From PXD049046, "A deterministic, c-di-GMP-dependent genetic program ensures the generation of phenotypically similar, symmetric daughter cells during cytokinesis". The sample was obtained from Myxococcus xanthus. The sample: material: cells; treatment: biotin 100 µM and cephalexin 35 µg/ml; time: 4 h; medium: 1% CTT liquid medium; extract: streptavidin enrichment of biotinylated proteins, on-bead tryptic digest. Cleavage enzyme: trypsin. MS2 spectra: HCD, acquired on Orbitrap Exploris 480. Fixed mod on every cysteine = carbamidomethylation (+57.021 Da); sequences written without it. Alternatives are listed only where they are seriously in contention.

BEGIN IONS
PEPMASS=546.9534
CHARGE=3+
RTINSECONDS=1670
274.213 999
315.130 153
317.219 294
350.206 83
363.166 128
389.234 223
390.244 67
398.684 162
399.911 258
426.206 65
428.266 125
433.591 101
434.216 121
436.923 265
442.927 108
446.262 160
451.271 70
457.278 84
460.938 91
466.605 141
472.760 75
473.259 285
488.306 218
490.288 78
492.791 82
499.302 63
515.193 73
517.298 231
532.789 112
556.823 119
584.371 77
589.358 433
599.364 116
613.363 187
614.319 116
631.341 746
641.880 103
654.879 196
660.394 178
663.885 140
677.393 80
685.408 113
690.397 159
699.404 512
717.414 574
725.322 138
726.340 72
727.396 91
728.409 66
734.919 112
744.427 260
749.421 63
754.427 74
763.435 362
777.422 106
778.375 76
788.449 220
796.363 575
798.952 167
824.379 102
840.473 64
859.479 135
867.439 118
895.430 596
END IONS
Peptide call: APLHDFDVLNAELGK [90%]
PTMs: none
Molecular formula: C74H115N19O23
Calculated mass: 1637.8413 Da
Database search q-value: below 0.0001
Neutral mass: 1637.838 Da
Residues the ladder does not order: A1-D7, L13-K15
Identified fragments: 315.130: int. NAE | 317.219: y3 | 398.684: b7 2+ | 446.262: y4 | 515.193: int. HDFD | 517.298: y5 | 614.319: y6-NH3 | 631.341: y6 | 725.322: int. PLHDFD | 727.396: y7-NH3 | 744.427: y7 | 796.363: b7 | 867.439: a8 | 895.430: b8